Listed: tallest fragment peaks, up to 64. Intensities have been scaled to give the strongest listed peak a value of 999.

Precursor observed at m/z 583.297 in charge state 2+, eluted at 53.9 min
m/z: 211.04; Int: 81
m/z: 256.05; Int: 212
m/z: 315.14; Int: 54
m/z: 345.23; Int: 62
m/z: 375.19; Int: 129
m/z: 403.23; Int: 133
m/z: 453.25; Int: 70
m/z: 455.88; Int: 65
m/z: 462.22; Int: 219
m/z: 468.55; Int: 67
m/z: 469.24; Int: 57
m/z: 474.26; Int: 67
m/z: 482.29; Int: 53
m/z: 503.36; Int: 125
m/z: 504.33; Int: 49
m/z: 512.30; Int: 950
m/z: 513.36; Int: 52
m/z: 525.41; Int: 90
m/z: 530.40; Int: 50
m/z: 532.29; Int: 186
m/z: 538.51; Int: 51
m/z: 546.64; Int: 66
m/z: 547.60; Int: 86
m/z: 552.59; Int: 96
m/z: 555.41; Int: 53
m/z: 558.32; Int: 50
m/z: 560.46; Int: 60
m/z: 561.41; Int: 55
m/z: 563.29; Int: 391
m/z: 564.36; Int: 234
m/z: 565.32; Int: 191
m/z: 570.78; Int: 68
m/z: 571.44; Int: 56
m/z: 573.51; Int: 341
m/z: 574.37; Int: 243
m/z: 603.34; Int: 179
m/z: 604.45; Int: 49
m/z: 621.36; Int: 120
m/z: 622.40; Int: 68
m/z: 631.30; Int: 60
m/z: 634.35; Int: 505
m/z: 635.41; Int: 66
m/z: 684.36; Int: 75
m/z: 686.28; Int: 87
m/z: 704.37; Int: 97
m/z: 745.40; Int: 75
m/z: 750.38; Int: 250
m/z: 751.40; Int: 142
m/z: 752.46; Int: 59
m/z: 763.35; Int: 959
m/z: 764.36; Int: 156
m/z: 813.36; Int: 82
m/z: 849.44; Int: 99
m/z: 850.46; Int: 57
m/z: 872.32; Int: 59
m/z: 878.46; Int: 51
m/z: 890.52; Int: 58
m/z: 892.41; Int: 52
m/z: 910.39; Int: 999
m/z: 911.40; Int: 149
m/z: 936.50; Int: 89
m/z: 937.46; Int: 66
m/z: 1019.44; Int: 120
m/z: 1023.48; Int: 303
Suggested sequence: AALFEATWEK
Confidence in the match: 0.99
Other candidates: none close
Molecular formula: C55H80N12O16
Calculated monoisotopic mass: 1164.5815 Da
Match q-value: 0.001
Residues whose order the peaks leave open: none
Fragment assignments: {"462.22": "y3", "563.29": "y4", "634.35": "y5", "763.35": "y6", "910.39": "y7", "455.88": "y7^2", "1023.48": "y8", "512.30": "y8^2", "256.05": "b3", "403.23": "b4", "532.29": "b5", "603.34": "b6", "704.37": "b7", "890.52": "b8", "1019.44": "b9", "745.40": "y6-H2O", "892.41": "y7-H2O", "503.36": "y8-H2O^2", "686.28": "b7-H2O", "375.19": "a4", "604.45": "b6 iso1", "635.41": "y5 iso1", "764.36": "y6 iso1", "911.40": "y7 iso1"}

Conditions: Digestion: trypsin. Data were collected with CID fragmentation on LTQ Orbitrap Velos. MS2 resolution: low (0.5 m/z tolerance).